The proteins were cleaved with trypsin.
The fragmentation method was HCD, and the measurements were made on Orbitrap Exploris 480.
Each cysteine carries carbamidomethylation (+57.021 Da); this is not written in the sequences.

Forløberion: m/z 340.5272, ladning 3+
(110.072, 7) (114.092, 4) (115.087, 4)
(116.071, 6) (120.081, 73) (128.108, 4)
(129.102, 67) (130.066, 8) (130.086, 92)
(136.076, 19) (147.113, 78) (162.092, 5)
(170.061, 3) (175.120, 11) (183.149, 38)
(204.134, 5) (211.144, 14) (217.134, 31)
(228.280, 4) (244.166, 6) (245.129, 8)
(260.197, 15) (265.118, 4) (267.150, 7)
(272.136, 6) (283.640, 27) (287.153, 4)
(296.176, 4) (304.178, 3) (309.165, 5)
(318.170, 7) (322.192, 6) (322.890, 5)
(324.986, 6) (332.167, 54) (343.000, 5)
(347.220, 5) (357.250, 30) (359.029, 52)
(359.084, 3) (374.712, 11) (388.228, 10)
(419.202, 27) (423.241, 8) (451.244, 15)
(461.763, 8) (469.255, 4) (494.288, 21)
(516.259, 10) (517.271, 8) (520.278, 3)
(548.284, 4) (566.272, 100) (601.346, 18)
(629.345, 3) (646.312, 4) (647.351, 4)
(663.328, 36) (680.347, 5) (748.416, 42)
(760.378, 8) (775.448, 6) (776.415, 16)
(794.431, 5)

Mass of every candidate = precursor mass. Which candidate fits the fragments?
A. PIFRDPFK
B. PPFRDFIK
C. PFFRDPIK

C, PFFRDPIK.

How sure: 98%
Fragment assignments: 147.113 y1, 260.197 y2, 357.250 y3, 775.448 y6, 388.228 y6^2, 461.763 y7^2, 245.129 b2, 663.328 b5, 332.167 b5^2, 760.378 b6, 129.102 y1-H2O, 130.086 y1-NH3, 217.134 a2, 183.149 internal PI-CO, 211.144 internal PI, 272.136 internal RD, 304.178 internal FR, 419.202 internal FRD, 451.244 internal FFR, 516.259 internal FRDP, 566.272 internal FFRD, 120.081 F immonium